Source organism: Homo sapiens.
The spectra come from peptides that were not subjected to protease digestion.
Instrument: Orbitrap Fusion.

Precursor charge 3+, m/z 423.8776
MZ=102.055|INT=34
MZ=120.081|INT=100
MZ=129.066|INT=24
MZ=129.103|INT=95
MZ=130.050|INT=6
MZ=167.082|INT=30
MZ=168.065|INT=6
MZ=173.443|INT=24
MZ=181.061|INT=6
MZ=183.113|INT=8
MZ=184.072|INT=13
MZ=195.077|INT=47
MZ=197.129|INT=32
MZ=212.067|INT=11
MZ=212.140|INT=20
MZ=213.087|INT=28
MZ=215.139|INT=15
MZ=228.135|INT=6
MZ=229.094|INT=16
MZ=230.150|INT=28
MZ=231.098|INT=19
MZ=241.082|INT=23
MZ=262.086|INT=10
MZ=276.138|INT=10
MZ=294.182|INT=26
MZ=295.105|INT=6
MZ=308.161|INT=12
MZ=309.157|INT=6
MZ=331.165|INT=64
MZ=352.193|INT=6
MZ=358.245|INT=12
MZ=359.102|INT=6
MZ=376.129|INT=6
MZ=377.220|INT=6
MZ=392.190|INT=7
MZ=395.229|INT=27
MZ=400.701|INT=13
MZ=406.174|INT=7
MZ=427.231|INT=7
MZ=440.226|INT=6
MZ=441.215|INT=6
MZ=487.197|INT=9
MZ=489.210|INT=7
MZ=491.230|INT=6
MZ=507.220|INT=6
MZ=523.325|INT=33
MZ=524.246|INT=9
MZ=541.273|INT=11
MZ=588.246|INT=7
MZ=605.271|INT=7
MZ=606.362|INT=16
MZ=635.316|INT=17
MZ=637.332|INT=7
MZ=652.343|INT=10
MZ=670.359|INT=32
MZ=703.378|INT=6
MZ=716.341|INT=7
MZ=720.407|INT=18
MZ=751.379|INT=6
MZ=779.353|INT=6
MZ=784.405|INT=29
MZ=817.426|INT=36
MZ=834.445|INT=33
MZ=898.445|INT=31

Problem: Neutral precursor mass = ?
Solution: Evaluating 3 × (m/z − 1.00728) gives 1268.611 Da.

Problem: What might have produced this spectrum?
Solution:
* EEINNM(+15.99)KTKF | 99%

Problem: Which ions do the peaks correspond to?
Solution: imm(F) at 120.081, a1 at 102.055, y4 at 523.325, y7-64 at 834.445, y5 at 670.359, y7 at 898.445, y6 at 784.405, y3 at 395.229, y2 at 294.182, b2-18 at 241.082, a2 at 231.098, y6-64 at 720.407, precursor^2 at 635.316, y5-64 at 606.362, int. KTK at 358.245, y5-18 at 652.343, int. INNM(+15.99) at 489.210, y7-17^2 at 441.215, int. NNM(+15.99) at 376.129, y3-18 at 377.220, int. NM(+15.99)KT at 491.230

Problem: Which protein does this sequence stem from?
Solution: BRCA1-associated protein (BRAP, Q7Z569), residues 436 to 445.

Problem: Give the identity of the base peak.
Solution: The peak at m/z 120.081 belongs to imm(F), i.e. the immonium ion of phenylalanine.

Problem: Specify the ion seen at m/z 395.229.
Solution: m/z 395.229 is identified as y3, representing the last 3 residues (TKF), charge 1+.